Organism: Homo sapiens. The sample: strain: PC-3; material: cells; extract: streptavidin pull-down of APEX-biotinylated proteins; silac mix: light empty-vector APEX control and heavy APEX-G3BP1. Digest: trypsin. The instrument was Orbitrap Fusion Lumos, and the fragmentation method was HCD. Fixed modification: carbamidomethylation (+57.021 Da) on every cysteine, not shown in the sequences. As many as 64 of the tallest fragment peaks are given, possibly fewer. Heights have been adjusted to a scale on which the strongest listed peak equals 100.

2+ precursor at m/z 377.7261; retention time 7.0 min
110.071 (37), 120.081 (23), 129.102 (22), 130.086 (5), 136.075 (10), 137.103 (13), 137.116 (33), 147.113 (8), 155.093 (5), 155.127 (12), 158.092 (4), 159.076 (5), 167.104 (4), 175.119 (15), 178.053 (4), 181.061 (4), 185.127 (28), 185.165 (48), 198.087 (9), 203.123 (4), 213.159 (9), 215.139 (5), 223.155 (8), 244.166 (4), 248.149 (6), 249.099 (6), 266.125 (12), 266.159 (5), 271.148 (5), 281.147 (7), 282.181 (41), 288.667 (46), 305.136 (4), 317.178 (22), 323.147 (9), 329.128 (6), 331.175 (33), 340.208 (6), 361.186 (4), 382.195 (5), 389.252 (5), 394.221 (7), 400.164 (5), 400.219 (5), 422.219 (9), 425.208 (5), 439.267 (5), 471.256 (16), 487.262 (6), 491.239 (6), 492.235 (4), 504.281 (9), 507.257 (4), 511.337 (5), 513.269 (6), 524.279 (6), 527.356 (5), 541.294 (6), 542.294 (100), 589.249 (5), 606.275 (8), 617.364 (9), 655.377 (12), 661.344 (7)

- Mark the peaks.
  - y1, 185.127
- a2, 185.165
- b2, 213.159
- y3, 400.219
- y4, 471.256
- y5-H2O, 524.279
- y5, 542.294
- y6, 655.377

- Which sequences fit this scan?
  - VIAATNR[Label:13C(6)15N(4)] | 0.99